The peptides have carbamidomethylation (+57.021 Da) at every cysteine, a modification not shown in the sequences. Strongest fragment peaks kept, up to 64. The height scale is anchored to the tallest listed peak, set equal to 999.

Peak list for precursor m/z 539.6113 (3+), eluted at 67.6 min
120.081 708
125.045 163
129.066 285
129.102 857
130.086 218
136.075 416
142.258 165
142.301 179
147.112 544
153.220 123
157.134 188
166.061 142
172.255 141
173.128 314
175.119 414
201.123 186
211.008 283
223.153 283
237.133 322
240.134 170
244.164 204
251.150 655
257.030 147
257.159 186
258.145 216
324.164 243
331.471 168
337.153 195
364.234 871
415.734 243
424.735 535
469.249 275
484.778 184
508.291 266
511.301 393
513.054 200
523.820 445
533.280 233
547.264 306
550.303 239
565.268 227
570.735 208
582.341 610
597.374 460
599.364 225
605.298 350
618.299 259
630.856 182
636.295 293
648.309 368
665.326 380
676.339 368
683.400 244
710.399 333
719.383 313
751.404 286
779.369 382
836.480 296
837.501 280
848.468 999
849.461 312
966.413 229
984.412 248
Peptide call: IHIFAQQNDQFQK
Reliability: confident, 99%
Calculated mass: 1615.8107 Da | Share of listed intensity explained: 37% | From protein: Elongator complex protein 2 (ELP2, Q6IA86) | Position in protein: 187-199
Assigned peaks:
b3 364.234
y1-H2O 129.102
F immonium 120.081
b2 251.150
b5 582.341
y1 147.112
b4 511.301
y6 779.369
y5 665.326
b6 710.399
a2 223.153
y10-H2O^2 618.299
y5-H2O^2 324.164
y4 550.303
y1-NH3 130.086
y2-NH3 258.145
y2-H2O 257.159

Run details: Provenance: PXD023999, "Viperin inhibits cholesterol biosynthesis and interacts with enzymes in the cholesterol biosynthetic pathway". Material from Homo sapiens was analysed. The study asks how the antiviral protein viperin affects cholesterol biosynthesis and which proteins it binds. FLAG-tagged viperin or empty vector was expressed in HEK293T cells, and anti-FLAG immunoprecipitates were analysed by label-free proteomics in triplicate to define the viperin interactome. Experimental condition: strain: HEK293T; material: cells; genotype: 3x-FLAG empty vector; treatment: anti-FLAG pull-down; extract: anti-FLAG immunoprecipitation. The proteins were cleaved with trypsin. These are HCD spectra acquired on Orbitrap Fusion.